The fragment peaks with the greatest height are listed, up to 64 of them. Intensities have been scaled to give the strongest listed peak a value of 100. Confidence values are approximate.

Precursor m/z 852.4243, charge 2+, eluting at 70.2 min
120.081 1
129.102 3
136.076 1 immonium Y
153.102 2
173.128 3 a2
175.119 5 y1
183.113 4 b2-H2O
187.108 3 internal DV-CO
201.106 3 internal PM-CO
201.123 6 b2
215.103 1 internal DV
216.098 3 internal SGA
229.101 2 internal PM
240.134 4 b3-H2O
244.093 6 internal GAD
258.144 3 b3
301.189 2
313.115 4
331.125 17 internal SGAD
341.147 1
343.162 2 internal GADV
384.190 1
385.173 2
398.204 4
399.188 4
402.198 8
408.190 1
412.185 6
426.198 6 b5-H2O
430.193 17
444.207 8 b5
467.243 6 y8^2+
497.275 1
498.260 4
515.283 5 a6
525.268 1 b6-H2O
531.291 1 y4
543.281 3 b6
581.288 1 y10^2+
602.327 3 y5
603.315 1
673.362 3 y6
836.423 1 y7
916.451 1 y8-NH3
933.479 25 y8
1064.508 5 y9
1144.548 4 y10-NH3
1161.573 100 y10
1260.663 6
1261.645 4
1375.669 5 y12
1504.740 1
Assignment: ISGADVPMPYAANLER
Certainty: 99%
Mods: none
Mass error: -0.5 ppm
Explained intensity: 77%
Backbone bonds with an ion: 12 of 15
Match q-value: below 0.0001

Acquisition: Organism(s): Solanum lycopersicum. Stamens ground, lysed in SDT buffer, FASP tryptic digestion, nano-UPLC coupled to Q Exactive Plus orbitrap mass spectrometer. Enzyme: trypsin.